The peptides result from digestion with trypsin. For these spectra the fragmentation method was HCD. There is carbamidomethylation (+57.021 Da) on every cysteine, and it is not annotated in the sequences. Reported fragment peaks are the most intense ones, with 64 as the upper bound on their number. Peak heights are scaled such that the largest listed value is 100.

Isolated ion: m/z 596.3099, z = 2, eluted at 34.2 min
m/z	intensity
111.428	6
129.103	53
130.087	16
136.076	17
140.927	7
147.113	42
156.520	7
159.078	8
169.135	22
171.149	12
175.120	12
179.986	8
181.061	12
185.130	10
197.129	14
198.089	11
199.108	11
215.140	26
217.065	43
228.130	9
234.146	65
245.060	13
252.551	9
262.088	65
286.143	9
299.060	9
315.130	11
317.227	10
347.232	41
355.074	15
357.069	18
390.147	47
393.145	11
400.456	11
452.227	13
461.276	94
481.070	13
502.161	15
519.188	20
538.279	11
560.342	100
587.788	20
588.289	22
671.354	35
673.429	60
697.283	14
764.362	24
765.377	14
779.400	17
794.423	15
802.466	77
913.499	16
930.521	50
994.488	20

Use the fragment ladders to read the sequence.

The precursor is at m/z 596.3099, its charge is 2+, and its neutral mass is 1190.605 Da.

In the y series, reading runs from the C-terminus and begins at water plus a proton (19.018):
y1 147.113: +128.095 = K
y2 234.146: +87.033 = S
y3 347.232: +113.086 = L/I
y4 461.276: +114.044 = N
y5 560.342: +99.066 = V
y6 673.429: +113.087 = L/I
y7 802.466: +129.037 = E
y8 930.521: +128.055 = Q
Interval from the last y ion to the full peptide (MH+): 261.09 = possibly C(+57.02) + T, or F + N, or M(+15.99) + N (order not shown)

The b-ion series, read from the N-terminus, with a start of 1.007 (one proton):
b2 262.088: +261.081 = possibly C(+57.02) + T, or M(+15.99) + N (order not shown)
b3 390.147: +128.059 = Q
b4 519.188: +129.041 = E

Together the steps give <gap 261.081>QELVNLSK, with each open stretch written as its mass. Any L could be I.

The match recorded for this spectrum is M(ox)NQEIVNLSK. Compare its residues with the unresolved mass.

M(ox)N weighs 261.078, for the gap of 261.081.
The whole peptide comes to 1190.597 Da, against 1190.605 measured.

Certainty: 0.99
Peaks accounted for:
129.103	y1-H2O
130.087	y1-NH3
147.113	y1
198.089	b2-CH4SO
234.146	y2
245.060	b2-NH3
262.088	b2
347.232	y3
390.147	b3
461.276	y4
502.161	b4-NH3
519.188	b4
560.342	y5
587.788	prec-NH3^2
588.289	prec-NH3^2 isotope
673.429	y6
802.466	y7
913.499	y8-NH3
930.521	y8